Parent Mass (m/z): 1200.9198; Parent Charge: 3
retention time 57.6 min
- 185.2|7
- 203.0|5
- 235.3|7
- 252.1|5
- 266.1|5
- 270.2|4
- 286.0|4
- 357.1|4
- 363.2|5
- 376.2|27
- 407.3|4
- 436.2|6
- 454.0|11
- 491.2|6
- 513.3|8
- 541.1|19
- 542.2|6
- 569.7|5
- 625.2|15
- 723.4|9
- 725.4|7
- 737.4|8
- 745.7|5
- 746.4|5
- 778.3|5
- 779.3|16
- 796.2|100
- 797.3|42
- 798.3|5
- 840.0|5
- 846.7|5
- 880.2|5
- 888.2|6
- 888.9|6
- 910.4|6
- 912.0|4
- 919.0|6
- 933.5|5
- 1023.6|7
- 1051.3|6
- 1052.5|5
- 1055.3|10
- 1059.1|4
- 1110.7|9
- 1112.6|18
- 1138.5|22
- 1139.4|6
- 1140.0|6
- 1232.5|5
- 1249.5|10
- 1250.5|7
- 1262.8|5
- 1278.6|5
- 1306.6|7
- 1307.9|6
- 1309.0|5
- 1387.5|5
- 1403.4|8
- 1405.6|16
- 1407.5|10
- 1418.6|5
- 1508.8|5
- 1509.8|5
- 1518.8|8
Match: RSSPLPSYYSPATTTTTASLIGVHGSGDPHADNSR, highly likely
PTMs: none; Elemental formula: C153H238N46O55; Intensity explained: 67%; Backbone bonds with an ion: 15 of 34; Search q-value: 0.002; Cleavage: one end was not made by the enzyme; Residues whose order the peaks leave open: R1-L5, P6-S7, P11-A12, T15-L20, G22-V23, S26-D28, P29-A31, N33-R35
Peak annotations: 363.2: b7(2+); 376.2: y3; 491.2: y4; 513.3: a5; 541.1: b5; 542.2: b5 isotope; 625.2: y12(2+) or y19-H2O(3+); 725.4: b7; 778.3: y7-H2O; 779.3: y7-NH3; 796.2: y7; 797.3: y7 isotope; 1023.6: a9; 1051.3: b9; 1055.3: y10; 1112.6: y11; 1138.5: b10; 1139.4: b10 isotope; 1249.5: y12; 1250.5: y12 isotope; 1278.6: a12; 1306.6: b12; 1403.4: b28(2+); 1405.6: y14; 1407.5: b13; 1508.8: b14; 1509.8: b14 isotope; 1518.8: y15

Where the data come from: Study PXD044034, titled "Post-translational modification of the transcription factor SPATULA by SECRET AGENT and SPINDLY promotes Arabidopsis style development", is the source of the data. The sample was taken from Arabidopsis thaliana. GFP-Trap immunoprecipitation of SPT–sYFP from inflorescence buds, SDS-PAGE, in-gel trypsin digestion; nanoLC-MS/MS on C18 (HSS T3) with Orbitrap Eclipse/Fusion, positive mode, DDA with HCD MS2 in ion trap. Conditions of this sample: material: inflorescence. enzyme=trypsin. Fragmentation method: HCD. Fragment masses are of low resolution, good to about 0.5 m/z.